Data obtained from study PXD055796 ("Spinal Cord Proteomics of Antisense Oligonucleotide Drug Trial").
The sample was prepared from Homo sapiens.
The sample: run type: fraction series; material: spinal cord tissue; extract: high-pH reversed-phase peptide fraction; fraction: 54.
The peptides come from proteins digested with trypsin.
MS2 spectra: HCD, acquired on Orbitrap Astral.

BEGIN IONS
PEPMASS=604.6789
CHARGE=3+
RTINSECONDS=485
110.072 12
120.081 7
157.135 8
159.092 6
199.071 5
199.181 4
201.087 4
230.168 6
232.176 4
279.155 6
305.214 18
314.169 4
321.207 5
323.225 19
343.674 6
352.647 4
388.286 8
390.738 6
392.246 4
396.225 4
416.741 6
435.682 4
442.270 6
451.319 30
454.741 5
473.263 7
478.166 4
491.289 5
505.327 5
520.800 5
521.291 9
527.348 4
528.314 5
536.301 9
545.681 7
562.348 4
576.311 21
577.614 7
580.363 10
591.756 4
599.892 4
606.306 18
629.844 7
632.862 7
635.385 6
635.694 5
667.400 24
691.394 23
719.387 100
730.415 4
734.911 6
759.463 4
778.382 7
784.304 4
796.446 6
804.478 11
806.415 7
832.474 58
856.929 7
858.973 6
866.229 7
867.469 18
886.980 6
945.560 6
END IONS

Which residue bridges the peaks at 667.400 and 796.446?
Observed difference: 129.046. Matching residue: glutamate (E). Residue mass: 129.043.

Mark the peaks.
451.319	y1 +K[+304.2071]
580.363	y2 +E
667.400	y3 +S
796.446	y4 +E
867.469	y5 +A
606.306	b3 +[+304.2071]-DEG
719.387	b4 +L
832.474	b5 +L
945.560	b6 +L
562.348	y2-H2O
392.246	a1
521.291	a2
691.394	a4
804.478	a5
201.087	internal AE
314.169	internal LAE
305.214	whole tag

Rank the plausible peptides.
1) [+304.2071]-DEGLLLAESEK[+304.2071] (confidence 0.99)

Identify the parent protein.
Rootletin (CROCC, Q5TZA2), residues 1050 to 1060.